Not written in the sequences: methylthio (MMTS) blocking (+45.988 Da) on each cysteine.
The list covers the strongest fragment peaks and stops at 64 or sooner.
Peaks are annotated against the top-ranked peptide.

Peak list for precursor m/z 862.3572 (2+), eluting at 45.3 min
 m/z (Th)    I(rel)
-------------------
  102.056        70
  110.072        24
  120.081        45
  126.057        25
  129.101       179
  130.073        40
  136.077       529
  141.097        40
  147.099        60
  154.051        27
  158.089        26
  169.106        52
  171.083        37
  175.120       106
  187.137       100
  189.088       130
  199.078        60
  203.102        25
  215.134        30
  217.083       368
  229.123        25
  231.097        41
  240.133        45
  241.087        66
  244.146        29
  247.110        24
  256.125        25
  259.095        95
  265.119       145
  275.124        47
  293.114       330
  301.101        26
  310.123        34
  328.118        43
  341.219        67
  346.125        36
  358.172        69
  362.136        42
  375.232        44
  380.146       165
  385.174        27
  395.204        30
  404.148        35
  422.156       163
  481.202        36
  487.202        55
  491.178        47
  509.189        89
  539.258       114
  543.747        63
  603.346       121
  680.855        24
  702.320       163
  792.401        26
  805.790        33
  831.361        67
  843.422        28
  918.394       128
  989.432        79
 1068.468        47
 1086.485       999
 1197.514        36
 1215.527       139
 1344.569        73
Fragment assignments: 175.120 (y1 +R), 395.204 (y3 +GY), 539.258 (y5 +GS), 702.320 (y6 +Y), 831.361 (y7 +E), 918.394 (y8 +S), 989.432 (y9 +A), 1086.485 (y10 +P), 543.747 (y10++), 1215.527 (y11 +E), 1344.569 (y12 +E), 217.083 (b2 +SE), 380.146 (b3 +Y), 509.189 (b4 +E), 1068.468 (y10-H2O), 1197.514 (y11-H2O), 362.136 (b3-H2O), 491.178 (b4-H2O), 189.088 (a2), 265.119 (int(EY-CO)), 293.114 (int(EY)), 385.174 (int(EPAS)), 404.148 (int(EYE-H2O)), 422.156 (int(EYE)), 102.056 (immonium E), 136.077 (immonium Y)
Proposed peptide: SEYEEPASEYGSGYR
P(correct): 99%
Modified residues: none; Cleavages seen: 11 of 14; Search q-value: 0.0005; Measured neutral mass: 1722.700 Da; Residues whose order the peaks leave open: S1-E2, G11-S12, G13-Y14

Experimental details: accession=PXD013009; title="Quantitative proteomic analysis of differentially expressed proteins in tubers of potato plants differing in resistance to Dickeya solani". Species: Solanum tuberosum. The digestion used trypsin. Tandem mass spectra were obtained on Q Exactive.